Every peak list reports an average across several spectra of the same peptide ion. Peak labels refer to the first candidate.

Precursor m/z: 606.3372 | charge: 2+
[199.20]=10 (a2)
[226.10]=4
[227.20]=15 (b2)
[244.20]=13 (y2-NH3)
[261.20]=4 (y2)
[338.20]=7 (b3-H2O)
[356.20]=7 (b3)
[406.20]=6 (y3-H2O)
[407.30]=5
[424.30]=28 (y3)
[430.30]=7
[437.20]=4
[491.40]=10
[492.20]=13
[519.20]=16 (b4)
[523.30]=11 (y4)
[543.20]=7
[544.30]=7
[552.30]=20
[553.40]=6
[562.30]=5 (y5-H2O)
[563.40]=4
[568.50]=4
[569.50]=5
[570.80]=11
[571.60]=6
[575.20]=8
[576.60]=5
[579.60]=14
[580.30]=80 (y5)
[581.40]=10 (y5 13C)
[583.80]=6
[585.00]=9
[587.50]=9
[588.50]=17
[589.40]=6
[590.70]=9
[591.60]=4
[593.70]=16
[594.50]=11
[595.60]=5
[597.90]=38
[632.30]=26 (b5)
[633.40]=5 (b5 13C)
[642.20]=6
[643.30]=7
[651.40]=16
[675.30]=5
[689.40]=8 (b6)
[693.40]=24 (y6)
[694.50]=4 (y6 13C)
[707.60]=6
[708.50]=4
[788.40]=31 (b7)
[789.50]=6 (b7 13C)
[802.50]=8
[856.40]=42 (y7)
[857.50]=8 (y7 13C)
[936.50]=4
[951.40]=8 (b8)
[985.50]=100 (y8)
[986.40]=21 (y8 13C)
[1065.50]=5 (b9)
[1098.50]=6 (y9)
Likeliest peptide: ILEYLGVYNK (secure)
Modified residues: none
Molecular formula: C58H90N12O16
Calculated mass: 1210.6598 Da
Share of listed intensity explained: 61%
Bonds covered: 9 of 9
Species: Schizosaccharomyces pombe

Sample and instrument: organism=Schizosaccharomyces pombe. Fragment ions were generated by CID. Fragment m/z values are accurate only to about 0.5.